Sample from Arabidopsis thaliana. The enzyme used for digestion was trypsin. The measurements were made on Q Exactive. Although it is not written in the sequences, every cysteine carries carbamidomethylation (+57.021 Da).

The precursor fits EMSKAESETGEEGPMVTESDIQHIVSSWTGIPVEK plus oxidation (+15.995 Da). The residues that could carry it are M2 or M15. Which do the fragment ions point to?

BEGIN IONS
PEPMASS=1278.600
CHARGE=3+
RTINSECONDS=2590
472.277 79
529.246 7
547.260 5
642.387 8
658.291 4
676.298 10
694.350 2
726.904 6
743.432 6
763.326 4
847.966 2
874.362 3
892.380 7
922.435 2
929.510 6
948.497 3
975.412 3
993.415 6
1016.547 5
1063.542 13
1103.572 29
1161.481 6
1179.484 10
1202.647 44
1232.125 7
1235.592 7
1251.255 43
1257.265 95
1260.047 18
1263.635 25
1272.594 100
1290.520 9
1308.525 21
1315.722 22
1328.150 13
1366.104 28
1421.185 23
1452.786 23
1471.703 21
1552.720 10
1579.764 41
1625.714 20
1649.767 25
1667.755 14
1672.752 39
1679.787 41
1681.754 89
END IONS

Site = M15; peptide = EMSKAESETGEEGPM[+15.9949]VTESDIQHIVSSWTGIPVEK. y23++ at 1263.635, y29++ at 1579.764 and y31++ at 1679.787 can be explained by M15 but not by M2.

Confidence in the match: high
Peaks accounted for: 1272.594 = parent-H2O+++; 1257.265 = parent-CH4SO+++; 1681.754 = b31++; 472.277 = y4; 1202.647 = y11; 1579.764 = y29++; 1679.787 = y31++; 1672.752 = b31-H2O++; 1103.572 = y10; 1366.104 = b25++; 1263.635 = y23++; 1452.786 = y13; 1421.185 = y26++; 1315.722 = y12; 1308.525 = b12; 1471.703 = y27++; 1260.047 = b23++; 1328.150 = y24++; 1063.542 = y19++; 676.298 = b6; 1179.484 = b11; 1290.520 = b12-H2O; 642.387 = y6; 529.246 = b5-H2O; 892.380 = b8; 1161.481 = b11-H2O; 929.510 = y8; 743.432 = y7; 726.904 = y13++; 993.415 = b9; 547.260 = b5; 1016.547 = y9; 658.291 = b6-H2O; 763.326 = b7; 874.362 = b8-H2O; 948.497 = y17++; 975.412 = b9-H2O